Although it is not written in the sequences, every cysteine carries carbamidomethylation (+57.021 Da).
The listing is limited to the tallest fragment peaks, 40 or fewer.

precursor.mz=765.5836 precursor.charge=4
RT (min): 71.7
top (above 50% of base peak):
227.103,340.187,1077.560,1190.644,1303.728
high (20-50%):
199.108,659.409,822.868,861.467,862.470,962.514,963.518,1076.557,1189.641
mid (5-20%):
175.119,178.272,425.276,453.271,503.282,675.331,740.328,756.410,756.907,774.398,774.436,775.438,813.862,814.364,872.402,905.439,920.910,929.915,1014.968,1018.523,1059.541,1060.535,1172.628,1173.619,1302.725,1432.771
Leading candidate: EGNTANEGEEGLDVFSWTEEEEREFR (60%)
Annotation: 175.119 [y1], 740.328 [y11-H2O 2+], 813.862 [y12-H2O 2+], 814.364 [y12-H2O 2+ 13C], 822.868 [y12 2+], 872.402 [y13 2+], 920.910 [y14-H2O 2+], 929.915 [y14 2+], 1014.968 [y16 2+]

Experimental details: The sample was taken from Saccharomyces cerevisiae. Recorded for this sample: run type: fraction series; material: purified MCM2-7 double hexamer-Sld3/Sld7 protein complex; treatment: BS3 crosslinking; dose: 5 mM BS3; extract: tryptic peptides, size exclusion enriched crosslinked peptides; fraction: SEC fraction 9. The enzyme used for digestion was trypsin. The mass spectrometer used for acquisition was Orbitrap Fusion Lumos.